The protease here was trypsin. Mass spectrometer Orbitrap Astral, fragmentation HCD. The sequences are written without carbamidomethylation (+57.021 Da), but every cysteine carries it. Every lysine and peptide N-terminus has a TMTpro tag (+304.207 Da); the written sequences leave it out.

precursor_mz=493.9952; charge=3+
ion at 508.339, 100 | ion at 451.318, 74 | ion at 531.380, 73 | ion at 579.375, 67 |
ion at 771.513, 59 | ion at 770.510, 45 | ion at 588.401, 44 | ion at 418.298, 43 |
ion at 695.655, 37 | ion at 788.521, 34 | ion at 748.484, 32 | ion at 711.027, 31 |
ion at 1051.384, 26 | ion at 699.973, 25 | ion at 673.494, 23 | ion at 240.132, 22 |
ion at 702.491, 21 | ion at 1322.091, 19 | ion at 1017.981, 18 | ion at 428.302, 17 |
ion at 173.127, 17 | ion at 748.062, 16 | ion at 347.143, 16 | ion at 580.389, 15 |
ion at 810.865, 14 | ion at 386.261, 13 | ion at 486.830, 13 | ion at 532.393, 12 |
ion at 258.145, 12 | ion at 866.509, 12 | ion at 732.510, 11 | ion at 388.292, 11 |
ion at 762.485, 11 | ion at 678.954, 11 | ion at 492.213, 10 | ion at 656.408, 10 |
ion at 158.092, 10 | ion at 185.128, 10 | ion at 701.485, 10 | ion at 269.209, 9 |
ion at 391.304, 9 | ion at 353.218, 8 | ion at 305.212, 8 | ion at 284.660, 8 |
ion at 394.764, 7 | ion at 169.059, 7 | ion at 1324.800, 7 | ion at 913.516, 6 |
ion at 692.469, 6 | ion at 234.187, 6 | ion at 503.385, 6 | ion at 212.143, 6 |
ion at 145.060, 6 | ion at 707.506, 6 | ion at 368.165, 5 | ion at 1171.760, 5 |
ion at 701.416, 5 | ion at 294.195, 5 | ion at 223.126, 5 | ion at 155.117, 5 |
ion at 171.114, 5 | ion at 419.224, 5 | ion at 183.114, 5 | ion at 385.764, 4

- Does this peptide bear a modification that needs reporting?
  None.

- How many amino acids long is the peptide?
  9 amino acid residues.

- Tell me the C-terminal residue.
  K (lysine).

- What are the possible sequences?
  LLGLSLAGK
Confidence: very high, 99%

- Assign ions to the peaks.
  171.114 [int LG]; 185.128 [int LA]; 240.132 [int GLS-H2O]; 258.145 [int GLS]; 305.212 [whole tag]; 418.298 [b1]; 451.318 [y1]; 503.385 [a2]; 508.339 [y2]; 531.380 [b2]; 579.375 [y3]; 588.401 [b3]; 673.494 [a4]; 701.485 [b4]; 770.510 [b5-H2O]; 788.521 [b5]